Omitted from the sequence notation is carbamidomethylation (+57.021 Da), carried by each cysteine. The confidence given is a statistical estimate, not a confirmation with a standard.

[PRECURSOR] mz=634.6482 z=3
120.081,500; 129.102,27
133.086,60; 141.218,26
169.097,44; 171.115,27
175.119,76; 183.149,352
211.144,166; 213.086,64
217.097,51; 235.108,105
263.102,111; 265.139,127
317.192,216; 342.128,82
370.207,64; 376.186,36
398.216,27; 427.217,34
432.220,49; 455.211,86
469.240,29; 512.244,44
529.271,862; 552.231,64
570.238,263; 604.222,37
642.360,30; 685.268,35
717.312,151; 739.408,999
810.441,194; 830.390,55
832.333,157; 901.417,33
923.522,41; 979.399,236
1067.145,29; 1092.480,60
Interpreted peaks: immonium F (120.081); internal AP (169.097); y1 (175.119); internal PI-28 (183.149); internal PI (211.144); internal DP (213.086); a2 (235.108); b2 (263.102); y5^2+ (265.139); y3 (317.192); internal PDE (342.128); y7^2+ (370.207); internal LDF (376.186); y4 (432.220); internal PDEL (455.211); y5-17 (512.244); y5 (529.271); internal PDELD (570.238); b5 (604.222); y6 (642.360); b6 (717.312); y7 (739.408); y8 (810.441); b7 (832.333); y9 (923.522); b8 (979.399); b9 (1092.480)
Proposed peptides: {"FDPDELDFLAPIPDAAR": 0.99}
Calculated monoisotopic mass: 1900.9207 Da
Precursor error: +1.1 ppm
Protein match: Uncharacterized protein (AXG93_496s1340, A0A176VPL2)
Position in protein: 17-33
Species: Marchantia polymorpha
Neutral mass: 1900.923 Da

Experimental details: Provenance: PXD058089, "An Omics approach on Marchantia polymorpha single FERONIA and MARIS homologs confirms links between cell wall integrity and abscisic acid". The specimen is from Marchantia polymorpha. Protease used: trypsin. Instrument and fragmentation method: Q Exactive Plus, HCD.